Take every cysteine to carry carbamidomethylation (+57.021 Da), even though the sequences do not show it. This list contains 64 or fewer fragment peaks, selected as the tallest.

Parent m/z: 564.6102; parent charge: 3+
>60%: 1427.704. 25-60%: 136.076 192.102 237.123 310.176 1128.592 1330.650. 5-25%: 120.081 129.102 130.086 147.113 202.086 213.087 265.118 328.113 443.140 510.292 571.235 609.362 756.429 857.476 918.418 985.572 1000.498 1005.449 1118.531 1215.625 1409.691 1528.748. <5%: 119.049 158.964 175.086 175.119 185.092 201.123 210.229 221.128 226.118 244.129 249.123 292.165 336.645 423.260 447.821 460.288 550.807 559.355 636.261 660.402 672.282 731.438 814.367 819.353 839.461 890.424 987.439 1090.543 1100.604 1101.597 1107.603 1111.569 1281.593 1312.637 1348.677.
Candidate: YTPDDDKTFVSIYK (prob. 99%)
Chemical formula: C78H114N16O26 | Theoretical neutral mass: 1690.8090 Da | Share of listed intensity explained: 73% | Bonds covered: 13 of 13 | Neutral mass: 1690.809 Da | Residues the ladder does not order: none
Assignments: y1 (147.113); y2 (310.176); y3 (423.260); y4 (510.292); y5 (609.362); y6 (756.429); y7 (857.476); y8 (985.572); y9 (1100.604); y9^2+ (550.807); y10 (1215.625); y11 (1330.650); y12 (1427.704); y13 (1528.748); b2 (265.118); y1-18 (129.102); y1-17 (130.086); y2-18 (292.165); y7-18 (839.461); y11-18 (1312.637); y12-18 (1409.691); a2 (237.123); int PD-28 (185.092); int SI (201.123); int PD (213.087); int TF-28 (221.128); int DK (244.129); int TF (249.123); int PDD (328.113); int PDDD (443.140); int PDDDK (571.235); int PDDDKT (672.282); imm F (120.081); imm Y (136.076)

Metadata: Species: Candidatus Nitrosocaldus cavascurensis. Experimental condition: material: cell membrane fraction; medium: freshwater medium with 1 mM ammonium chloride and 1 mM pyruvate; setting: bioreactor batch culture at 68 °C, pH 7.0; extract: n-dodecyl-beta-D-maltoside solubilized membrane proteins, blue-native PAGE gel bands. Protease: trypsin. MS/MS acquired on Q Exactive HF. Note that fragments of known charge are reported as if singly charged.